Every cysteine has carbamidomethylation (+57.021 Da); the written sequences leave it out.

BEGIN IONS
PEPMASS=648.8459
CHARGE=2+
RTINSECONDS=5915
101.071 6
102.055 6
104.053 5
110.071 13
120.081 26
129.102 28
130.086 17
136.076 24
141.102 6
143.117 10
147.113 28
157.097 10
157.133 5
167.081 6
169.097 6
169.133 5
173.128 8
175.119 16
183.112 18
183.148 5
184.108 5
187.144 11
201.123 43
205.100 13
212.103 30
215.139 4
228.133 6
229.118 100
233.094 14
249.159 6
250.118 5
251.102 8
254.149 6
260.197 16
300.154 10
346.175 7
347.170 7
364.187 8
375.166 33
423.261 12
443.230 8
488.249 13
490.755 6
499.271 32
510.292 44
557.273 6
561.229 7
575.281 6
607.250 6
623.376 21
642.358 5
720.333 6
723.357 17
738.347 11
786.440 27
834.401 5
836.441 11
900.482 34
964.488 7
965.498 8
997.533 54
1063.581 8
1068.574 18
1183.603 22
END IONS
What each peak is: 147.11 y1 +K | 260.20 y2 +L | 423.26 y3 +Y | 510.29 y4 +S | 623.38 y5 +I | 786.44 y6 +Y | 900.48 y7 +N | 997.53 y8 +P | 499.27 y8(2+) | 1068.57 y9 +A | 1183.60 y10 +D | 229.12 b2 +ID | 300.15 b3 +A | 129.10 y1-H2O | 130.09 y1-NH3 | 490.76 y8-NH3(2+) | 201.12 a2 | 141.10 int(AP-CO) | 169.10 int(AP) | 184.11 int(PN-CO) | 212.10 int(PN) | 251.10 int(SY) | 346.18 int(YIS-H2O) | 364.19 int(YIS) | 375.17 int(PNY) | 488.25 int(PNYI) | 575.28 int(PNYIS) | 738.35 int(PNYISY) | 136.08 immonium Y
First choice: IDAPNYISYLK - high
Modifications: none
Precursor mass error: +0.8 ppm
Cleavages seen: 10 of 10
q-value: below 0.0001
Protein's organism: Mytilus edulis
Neutral mass: 1295.677 Da

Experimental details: The sample is from Mytilus edulis. Sample conditions: material: digestive gland mitochondria; extract: phosphoprotein enrichment; treatment: hypoxia-reoxygenation (10 min anoxia, 15 min reoxygenation). Enzymatic digestion was performed using trypsin. These spectra were measured on Q Exactive.